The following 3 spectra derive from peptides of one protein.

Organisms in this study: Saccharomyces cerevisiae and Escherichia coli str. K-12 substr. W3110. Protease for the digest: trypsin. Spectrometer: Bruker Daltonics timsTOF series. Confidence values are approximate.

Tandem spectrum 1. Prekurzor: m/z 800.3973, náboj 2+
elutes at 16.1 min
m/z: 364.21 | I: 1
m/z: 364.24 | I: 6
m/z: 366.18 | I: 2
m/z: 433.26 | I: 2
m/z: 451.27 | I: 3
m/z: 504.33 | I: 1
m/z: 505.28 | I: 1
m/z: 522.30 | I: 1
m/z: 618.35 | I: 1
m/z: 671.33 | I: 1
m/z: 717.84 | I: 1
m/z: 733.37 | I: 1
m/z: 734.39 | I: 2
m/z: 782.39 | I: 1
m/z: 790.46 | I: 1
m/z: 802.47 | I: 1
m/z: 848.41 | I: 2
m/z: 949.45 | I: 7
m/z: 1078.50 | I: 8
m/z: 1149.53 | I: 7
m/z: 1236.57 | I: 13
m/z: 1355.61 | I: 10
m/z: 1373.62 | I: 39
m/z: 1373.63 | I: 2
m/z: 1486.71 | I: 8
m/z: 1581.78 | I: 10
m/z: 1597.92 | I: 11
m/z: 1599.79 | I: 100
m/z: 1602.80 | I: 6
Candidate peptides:
1. ILHSAETDDDLKSR, 99%
Matched peaks: y5 at 618.35, y6 at 733.37, y7 at 848.41, y8 at 949.45, y9 at 1078.50, y10 at 1149.53, y11 at 1236.57, y12 at 1373.63, y13 at 1486.71, b3 at 364.24, b4 at 451.27, b5 at 522.30, y12-H2O at 1355.61, b4-H2O at 433.26, b7-H2O at 734.39, precursor at 1599.79

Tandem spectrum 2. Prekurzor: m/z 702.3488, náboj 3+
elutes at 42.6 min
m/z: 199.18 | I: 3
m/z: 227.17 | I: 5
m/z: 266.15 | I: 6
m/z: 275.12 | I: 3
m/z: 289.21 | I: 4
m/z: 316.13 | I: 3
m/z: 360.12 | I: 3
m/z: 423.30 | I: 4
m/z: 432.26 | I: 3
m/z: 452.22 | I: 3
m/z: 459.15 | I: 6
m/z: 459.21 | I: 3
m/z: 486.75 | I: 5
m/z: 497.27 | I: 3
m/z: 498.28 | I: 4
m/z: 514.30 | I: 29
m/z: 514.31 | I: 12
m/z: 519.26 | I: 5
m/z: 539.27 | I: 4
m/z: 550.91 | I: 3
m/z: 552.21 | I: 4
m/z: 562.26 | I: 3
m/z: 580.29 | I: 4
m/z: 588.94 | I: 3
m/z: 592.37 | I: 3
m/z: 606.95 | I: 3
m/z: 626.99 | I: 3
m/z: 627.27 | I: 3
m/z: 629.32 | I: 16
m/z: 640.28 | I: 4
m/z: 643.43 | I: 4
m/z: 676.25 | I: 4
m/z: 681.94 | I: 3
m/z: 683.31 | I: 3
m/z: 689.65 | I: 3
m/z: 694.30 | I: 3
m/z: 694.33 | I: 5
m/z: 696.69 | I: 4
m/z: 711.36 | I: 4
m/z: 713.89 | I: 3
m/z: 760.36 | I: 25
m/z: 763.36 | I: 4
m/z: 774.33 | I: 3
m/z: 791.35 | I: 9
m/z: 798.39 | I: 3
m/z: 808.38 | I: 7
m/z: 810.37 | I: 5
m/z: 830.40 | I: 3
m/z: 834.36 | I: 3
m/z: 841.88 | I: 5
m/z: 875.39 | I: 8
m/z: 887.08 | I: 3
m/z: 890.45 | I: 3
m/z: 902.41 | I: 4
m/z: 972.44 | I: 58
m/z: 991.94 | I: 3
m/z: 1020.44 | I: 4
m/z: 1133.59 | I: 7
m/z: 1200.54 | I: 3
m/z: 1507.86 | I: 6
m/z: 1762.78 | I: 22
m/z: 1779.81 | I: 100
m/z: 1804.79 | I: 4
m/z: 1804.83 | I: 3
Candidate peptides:
1. LLVPPAWQNNPDMDPELR, 99%
Matched peaks: y4 at 514.30, y5 at 629.32, y6 at 760.36, y7 at 875.39, y8 at 972.44, y10 at 1200.54, y14^2 at 841.88, y15 at 1779.81, b2 at 227.17, y4-NH3 at 497.27, y15-NH3 at 1762.78, a2 at 199.18, internal PPA at 266.15, internal PDMD at 459.15, internal PPAWQN at 694.33

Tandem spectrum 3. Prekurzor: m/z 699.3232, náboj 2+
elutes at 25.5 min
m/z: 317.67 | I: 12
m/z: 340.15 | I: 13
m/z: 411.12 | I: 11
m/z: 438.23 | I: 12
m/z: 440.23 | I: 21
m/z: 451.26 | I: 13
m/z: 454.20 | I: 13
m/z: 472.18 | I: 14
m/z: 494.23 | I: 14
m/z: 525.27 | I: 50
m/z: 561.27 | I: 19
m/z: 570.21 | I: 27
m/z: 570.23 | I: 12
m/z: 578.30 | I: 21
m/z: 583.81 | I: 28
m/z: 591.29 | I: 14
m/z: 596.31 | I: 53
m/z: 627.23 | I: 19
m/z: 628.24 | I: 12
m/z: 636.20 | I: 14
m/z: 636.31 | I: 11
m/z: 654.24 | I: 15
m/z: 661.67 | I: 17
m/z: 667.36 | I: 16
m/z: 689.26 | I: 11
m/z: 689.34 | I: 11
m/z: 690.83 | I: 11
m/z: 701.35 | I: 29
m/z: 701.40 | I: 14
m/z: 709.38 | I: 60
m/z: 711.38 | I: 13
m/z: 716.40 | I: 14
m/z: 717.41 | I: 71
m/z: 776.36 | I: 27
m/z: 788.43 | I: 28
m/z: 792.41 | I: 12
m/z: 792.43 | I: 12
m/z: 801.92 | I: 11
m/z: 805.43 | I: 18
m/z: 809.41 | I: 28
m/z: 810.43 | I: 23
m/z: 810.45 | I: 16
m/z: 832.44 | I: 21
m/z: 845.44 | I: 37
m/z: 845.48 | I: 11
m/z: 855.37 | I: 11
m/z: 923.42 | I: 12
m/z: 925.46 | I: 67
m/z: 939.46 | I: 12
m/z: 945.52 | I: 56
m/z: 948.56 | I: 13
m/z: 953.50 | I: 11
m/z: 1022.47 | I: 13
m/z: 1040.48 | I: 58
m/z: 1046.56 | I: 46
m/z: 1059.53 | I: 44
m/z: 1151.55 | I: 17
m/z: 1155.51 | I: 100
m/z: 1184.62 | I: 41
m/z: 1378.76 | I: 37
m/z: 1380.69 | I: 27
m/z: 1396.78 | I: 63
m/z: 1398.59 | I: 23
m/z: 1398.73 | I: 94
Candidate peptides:
1. ELDDDTLASYQK, 99%
Matched peaks: y3 at 438.23, y4 at 525.27, y5 at 596.31, y6 at 709.38, y7 at 810.43, y8 at 925.46, y9 at 1040.48, y10 at 1155.51, b6 at 689.26, y5-H2O at 578.30, y7-H2O at 792.43, y9-H2O at 1022.47, b3-H2O at 340.15, b8-H2O at 855.37

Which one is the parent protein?
Glutamate synthase [NADPH] large chain (gltB, P09831, Escherichia coli).

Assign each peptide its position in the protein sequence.
LLVPPAWQNNPDMDPELR (303-320), ILHSAETDDDLKSR (406-419), ELDDDTLASYQK (448-459).

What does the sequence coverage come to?
Covered residues: 44/1486 (3%).